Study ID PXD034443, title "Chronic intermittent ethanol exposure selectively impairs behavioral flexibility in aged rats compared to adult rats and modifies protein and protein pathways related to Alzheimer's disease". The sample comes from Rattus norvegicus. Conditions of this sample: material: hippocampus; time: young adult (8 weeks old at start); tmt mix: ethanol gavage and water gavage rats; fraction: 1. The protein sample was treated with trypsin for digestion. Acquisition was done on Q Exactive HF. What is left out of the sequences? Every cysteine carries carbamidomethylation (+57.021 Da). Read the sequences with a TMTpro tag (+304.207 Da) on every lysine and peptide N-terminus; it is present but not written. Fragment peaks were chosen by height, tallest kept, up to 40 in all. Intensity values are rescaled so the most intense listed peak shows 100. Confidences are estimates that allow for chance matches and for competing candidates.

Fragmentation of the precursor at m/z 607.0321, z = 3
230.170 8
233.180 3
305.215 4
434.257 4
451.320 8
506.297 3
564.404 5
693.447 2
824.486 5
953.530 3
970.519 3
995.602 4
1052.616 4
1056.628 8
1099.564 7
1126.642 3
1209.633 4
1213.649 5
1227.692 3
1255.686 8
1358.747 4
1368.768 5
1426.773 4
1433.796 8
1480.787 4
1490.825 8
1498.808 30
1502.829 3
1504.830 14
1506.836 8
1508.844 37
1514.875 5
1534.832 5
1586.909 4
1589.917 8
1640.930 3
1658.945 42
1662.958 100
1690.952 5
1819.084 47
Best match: EKEMELK
Reliability: 0.90
PTMs: only the fixed ones
Elemental formula: C62[13C]21H142N12[15N]6O23S
Mass error: +0.1 ppm
Matched intensity: 23%
Backbone bonds with an ion: 6 of 6
Protein: Homer protein homolog 2 (Homer2, O88801)
Measured neutral mass: 1818.074 Da
Order taken from the database: none
Peak annotations: 1819.084: prec, 1255.686: b(5), 451.320: y(1), 564.404: y(2), 824.486: y(4), 1368.768: b(6), 995.602: b(3), 305.215: intact tag, 434.257: b(1), 1227.692: a(5), 953.530: y(5), 1126.642: b(4), 693.447: y(3)